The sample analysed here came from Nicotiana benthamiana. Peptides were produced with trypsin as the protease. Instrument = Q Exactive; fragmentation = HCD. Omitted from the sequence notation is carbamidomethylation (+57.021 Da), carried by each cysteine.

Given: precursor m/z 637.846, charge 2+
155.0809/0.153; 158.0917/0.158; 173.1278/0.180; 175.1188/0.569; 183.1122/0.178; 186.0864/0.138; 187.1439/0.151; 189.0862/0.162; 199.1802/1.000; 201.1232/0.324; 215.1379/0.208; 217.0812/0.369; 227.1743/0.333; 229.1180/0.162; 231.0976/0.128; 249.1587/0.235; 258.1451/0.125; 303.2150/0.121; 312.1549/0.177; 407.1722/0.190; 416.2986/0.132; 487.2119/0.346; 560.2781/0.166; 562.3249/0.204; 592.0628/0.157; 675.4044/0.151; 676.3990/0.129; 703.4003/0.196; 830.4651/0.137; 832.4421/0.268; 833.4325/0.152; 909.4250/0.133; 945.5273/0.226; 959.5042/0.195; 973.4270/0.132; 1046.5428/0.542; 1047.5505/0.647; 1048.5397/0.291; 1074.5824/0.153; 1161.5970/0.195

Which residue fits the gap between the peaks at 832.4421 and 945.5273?
Measured gap 113.0852 versus residue mass 113.0841: a match to leucine or isoleucine (L/I).

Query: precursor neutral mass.
1273.677 Da, which is the difference m/z − 1.00728 multiplied by 2.

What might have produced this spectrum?
1. LSELENTLVEK, firm, 99%

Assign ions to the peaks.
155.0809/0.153 none; 158.0917/0.158 none; 173.1278/0.180 a2; 175.1188/0.569 none; 183.1122/0.178 b2-H2O; 186.0864/0.138 none; 187.1439/0.151 none; 189.0862/0.162 none; 199.1802/1.000 none; 201.1232/0.324 b2; 215.1379/0.208 none; 217.0812/0.369 none; 227.1743/0.333 none; 229.1180/0.162 none; 231.0976/0.128 none; 249.1587/0.235 none; 258.1451/0.125 y2-H2O; 303.2150/0.121 none; 312.1549/0.177 b3-H2O; 407.1722/0.190 none; 416.2986/0.132 none; 487.2119/0.346 none; 560.2781/0.166 none; 562.3249/0.204 none; 592.0628/0.157 none; 675.4044/0.151 none; 676.3990/0.129 none; 703.4003/0.196 y6; 830.4651/0.137 none; 832.4421/0.268 y7; 833.4325/0.152 none; 909.4250/0.133 none; 945.5273/0.226 y8; 959.5042/0.195 none; 973.4270/0.132 none; 1046.5428/0.542 none; 1047.5505/0.647 none; 1048.5397/0.291 none; 1074.5824/0.153 y9; 1161.5970/0.195 y10

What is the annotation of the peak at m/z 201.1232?
m/z 201.1232, ion b2, the first 2 residues (LS), charge 1+.

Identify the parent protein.
Myosin-11 (LOC104215246, A0A1U7V539, Nicotiana sylvestris), residues 821 to 831; it is shared, with other genes numbering 2.

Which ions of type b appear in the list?
b2.